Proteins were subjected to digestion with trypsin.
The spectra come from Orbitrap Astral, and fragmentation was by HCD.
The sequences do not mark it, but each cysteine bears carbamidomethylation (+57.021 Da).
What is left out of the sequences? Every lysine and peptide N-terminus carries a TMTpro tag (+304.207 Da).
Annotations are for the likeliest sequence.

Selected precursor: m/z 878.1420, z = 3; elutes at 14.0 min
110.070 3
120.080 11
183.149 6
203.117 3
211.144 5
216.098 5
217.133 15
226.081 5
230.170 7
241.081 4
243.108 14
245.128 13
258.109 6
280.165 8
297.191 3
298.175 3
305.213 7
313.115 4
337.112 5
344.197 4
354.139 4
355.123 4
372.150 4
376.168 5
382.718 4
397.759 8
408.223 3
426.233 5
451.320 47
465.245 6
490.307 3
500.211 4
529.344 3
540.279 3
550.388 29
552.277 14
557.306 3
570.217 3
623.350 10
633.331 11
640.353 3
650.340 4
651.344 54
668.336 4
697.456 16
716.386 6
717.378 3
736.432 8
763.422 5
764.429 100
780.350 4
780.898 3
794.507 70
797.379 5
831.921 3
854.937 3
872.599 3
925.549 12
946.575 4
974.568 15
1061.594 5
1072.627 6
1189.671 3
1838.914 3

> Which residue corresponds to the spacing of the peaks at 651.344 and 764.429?
The gap equals 113.085 and corresponds to leucine or isoleucine (L/I), which has a residue mass of 113.084.

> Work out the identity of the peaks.
y1 (451.320); y2 (550.388); y3 (697.456); y4 (794.507); y4^2 (397.759); y5 (925.549); y6 (1072.627); b1 (465.245); b2 (552.277); b3 (651.344); b4 (764.429); b6 (974.568); b7 (1061.594); b13 (1838.914); b3-H2O (633.331); a3 (623.350); a4 (736.432); a6 (946.575); LP-CO internal (183.149); LP internal (211.144); SQ internal (216.098); PF-CO internal (217.133); QN internal (243.108); PF internal (245.128); QE internal (258.109); PLS-H2O internal (280.165); PLS internal (298.175); PFV internal (344.197); NQE-H2O internal (354.139); NQE internal (372.150); FMP internal (376.168); PLSQ internal (426.233); QNQE internal (500.211); PLSQN internal (540.279); PLSQNQ internal (668.336); immonium F (120.080); intact tag (305.213)

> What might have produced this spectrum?
CSVLPLSQNQEFMPFVK - 0.99

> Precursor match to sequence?
Error in ppm: -0.3 (calculated m/z 878.1423).

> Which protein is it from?
Glycine--tRNA ligase (GARS1, P41250), residues 616 to 632.